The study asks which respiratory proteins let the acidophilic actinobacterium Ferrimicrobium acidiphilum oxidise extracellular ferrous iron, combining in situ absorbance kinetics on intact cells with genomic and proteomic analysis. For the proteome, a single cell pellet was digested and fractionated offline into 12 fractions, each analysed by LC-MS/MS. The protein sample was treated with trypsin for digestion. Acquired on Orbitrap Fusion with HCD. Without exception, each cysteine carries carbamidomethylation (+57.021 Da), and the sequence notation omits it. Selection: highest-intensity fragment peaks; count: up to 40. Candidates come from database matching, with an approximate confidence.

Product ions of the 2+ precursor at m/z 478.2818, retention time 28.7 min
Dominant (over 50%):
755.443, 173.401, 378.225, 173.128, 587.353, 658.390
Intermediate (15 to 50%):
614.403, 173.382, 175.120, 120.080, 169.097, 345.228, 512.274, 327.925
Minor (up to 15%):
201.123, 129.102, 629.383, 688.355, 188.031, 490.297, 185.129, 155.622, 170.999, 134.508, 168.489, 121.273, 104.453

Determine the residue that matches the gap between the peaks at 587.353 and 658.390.
The interval measures 71.037 and matches alanine (A), residue mass 71.037.

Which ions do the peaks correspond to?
{"y(1)+": 175.12, "y(3)+": 345.23, "y(5)+": 587.35, "y(6)+": 658.39, "y(7)+": 755.44, "y(7)++": 378.23, "b(2)+": 201.12, "a(2)+": 173.13, "int(PA)": 169.10, "int(AL)": 185.13}

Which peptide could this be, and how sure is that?
TVPALEGLR
Assignment confidence: 99%

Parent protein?
Histidine ammonia-lyase (hutH, A0A0D8FXW1), residues 166 to 174.

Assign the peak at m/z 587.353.
The annotation at m/z 587.353 is y(5)+, which stands for the last 5 residues (LEGLR), charge 1+.